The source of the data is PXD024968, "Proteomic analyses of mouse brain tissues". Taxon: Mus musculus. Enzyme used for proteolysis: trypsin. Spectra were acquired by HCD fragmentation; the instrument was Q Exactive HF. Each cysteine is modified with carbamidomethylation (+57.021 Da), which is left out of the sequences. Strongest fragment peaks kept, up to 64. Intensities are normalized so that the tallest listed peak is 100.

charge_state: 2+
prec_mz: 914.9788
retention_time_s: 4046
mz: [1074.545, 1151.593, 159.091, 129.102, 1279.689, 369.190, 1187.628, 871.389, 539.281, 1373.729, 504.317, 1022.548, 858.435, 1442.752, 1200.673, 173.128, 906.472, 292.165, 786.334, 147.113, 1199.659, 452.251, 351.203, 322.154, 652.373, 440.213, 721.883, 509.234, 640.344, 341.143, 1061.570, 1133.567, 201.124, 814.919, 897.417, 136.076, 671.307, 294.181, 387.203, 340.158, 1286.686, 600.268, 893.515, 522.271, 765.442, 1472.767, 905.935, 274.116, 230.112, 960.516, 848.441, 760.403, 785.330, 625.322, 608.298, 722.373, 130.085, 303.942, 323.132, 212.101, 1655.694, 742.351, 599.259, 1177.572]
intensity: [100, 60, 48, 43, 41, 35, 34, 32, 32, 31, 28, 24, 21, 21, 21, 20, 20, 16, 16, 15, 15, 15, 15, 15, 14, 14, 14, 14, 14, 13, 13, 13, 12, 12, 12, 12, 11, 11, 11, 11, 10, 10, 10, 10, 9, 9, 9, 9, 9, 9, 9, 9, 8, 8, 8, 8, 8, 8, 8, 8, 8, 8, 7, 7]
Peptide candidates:
1. ISWYKEEQLLSTGFK - confident
Formula: C86H129N19O25 | Precursor mass error: +1.3 ppm | Matched intensity: 49% | Bonds covered: 14 of 14 | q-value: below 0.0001 | Protein: Titin (Ttn, A2ASS6) | Species: Mus musculus | Observed mass: 1827.943 Da
Peak identities:
ion	m/z
y1-H2O	129.10
y1-NH3	130.09
immonium Y	136.08
y1	147.11
immonium W	159.09
a2	173.13
b2	201.12
internal YK	292.17
y2	294.18
y3	351.20
b3-H2O	369.19
b3	387.20
y4	452.25
y5	539.28
y11^2+	640.34
y6	652.37
y12^2+	721.88
y7	765.44
y13^2+	814.92
y14^2+	858.44
y8	893.52
precursor-NH3^2+	906.47
y9	1022.55
y10	1151.59
y11	1279.69
y12	1442.75